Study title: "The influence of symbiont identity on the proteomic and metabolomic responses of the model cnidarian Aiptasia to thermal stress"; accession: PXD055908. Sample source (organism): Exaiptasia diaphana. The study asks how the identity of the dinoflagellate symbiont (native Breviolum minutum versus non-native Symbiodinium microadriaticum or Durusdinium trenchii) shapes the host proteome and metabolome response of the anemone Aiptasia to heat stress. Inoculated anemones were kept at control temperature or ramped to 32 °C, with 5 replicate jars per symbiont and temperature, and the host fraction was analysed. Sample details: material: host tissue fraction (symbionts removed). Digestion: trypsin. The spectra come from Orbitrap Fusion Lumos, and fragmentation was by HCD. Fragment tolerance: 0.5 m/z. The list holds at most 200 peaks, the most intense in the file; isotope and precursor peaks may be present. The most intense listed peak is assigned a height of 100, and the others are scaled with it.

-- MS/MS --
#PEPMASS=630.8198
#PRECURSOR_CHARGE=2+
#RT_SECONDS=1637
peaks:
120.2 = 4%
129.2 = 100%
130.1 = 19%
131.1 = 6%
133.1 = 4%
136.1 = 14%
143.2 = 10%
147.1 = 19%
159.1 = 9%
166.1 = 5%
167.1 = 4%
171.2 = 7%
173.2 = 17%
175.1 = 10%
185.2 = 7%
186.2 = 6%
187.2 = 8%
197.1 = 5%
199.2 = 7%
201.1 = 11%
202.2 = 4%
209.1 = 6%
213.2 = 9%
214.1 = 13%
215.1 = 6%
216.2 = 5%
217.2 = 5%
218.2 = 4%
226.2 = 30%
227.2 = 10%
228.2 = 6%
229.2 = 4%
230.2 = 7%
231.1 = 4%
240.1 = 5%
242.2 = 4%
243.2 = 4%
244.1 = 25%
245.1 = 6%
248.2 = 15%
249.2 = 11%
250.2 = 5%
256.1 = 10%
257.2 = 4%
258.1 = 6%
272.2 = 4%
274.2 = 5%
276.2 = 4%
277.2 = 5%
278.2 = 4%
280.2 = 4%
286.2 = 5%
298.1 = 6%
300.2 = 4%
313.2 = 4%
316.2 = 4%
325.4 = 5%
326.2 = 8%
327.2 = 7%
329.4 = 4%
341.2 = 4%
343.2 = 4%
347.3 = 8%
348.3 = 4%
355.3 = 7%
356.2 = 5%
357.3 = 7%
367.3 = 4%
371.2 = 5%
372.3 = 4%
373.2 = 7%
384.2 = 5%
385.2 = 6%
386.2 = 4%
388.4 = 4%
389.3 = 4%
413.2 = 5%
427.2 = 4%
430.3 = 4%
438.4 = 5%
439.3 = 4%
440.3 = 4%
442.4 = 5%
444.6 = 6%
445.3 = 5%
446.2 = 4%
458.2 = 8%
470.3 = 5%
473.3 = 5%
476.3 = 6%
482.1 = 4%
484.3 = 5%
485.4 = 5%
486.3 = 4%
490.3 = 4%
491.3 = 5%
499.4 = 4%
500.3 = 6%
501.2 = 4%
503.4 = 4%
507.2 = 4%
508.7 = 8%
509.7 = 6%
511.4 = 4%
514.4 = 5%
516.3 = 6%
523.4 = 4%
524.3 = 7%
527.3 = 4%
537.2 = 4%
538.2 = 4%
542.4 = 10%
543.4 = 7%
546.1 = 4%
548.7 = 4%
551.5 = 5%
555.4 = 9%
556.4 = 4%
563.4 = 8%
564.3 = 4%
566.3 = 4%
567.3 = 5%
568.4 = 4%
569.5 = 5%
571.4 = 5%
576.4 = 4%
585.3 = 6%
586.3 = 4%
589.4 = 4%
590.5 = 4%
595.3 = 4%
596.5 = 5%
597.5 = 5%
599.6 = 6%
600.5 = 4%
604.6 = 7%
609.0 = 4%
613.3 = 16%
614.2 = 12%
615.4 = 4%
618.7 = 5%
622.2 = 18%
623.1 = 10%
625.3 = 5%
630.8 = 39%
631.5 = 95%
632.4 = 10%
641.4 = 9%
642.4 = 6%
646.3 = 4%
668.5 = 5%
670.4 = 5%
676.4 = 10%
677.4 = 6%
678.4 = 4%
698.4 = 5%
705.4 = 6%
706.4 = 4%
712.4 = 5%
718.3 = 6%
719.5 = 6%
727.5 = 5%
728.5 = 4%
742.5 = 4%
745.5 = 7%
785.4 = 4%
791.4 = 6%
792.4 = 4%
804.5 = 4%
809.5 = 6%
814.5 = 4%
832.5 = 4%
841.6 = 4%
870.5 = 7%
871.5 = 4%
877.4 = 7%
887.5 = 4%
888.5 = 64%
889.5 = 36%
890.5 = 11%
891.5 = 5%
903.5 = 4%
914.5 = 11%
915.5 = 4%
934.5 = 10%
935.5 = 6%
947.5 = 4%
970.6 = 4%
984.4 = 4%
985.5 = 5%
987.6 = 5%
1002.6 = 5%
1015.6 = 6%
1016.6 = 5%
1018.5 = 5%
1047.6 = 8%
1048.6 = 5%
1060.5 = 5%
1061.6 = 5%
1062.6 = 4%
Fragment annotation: y1 +K (147.1); y2 +T (248.2); y3 +V (347.3); y4 +E (476.3); y5 +S (563.4); y6 +I (676.4); y7 +D (791.4); y8 +P (888.5); b3 +(+42.01)-SDK (373.2); b4 +P (470.3); b5 +D (585.3); b6 +I (698.4); b7 +S (785.4); b8 +E (914.5); y1-18 (129.2); b5-18 (567.3); y6+i (677.4); y8+i (889.5); b8+i (915.5)
Call: (+42.01)-SDKPDISEVTK
Confidence in the match: 0.99
Next best: none
Modified residues: acetylation on the N-terminus | Elemental formula: C53H89N13O22 | Bonds covered: 8 of 10 | Source protein: TFIIS N-terminal domain-containing protein (A0A913XQG6) | Protein positions: 2-12 | Precursor neutral mass: 1259.625 Da